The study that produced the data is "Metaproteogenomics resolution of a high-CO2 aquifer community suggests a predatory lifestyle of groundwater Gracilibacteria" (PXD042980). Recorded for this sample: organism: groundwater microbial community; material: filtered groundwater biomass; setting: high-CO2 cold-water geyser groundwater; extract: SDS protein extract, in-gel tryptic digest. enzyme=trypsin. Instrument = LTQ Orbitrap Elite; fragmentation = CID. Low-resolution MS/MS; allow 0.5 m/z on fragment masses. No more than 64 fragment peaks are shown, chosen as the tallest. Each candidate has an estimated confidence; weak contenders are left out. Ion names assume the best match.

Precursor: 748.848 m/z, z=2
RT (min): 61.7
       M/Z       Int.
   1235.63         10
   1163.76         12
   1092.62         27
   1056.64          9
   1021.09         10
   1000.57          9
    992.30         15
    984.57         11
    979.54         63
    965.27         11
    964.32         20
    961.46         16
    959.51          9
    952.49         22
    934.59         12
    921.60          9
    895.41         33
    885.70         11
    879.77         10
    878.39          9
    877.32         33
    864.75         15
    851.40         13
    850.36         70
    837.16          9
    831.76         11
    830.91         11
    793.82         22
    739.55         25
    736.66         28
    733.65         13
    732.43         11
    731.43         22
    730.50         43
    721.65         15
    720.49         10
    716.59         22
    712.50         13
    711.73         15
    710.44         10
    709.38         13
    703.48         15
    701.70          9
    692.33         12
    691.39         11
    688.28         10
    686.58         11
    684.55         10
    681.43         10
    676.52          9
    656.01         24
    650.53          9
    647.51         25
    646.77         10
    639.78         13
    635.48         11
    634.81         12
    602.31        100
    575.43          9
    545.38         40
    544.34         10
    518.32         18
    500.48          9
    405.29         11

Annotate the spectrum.
405.29 is b4, 518.32 is b5, 545.38 is y5, 602.31 is y6, 656.01 is y12^2, 850.36 is y8, 851.40 is y8+i, 895.41 is b8, 952.49 is b9, 961.46 is y9-H2O, 979.54 is y9, 1092.62 is y10, 1163.76 is y11, 1235.63 is b12

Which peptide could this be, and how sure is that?
  ADFALETFGPDADK	0.99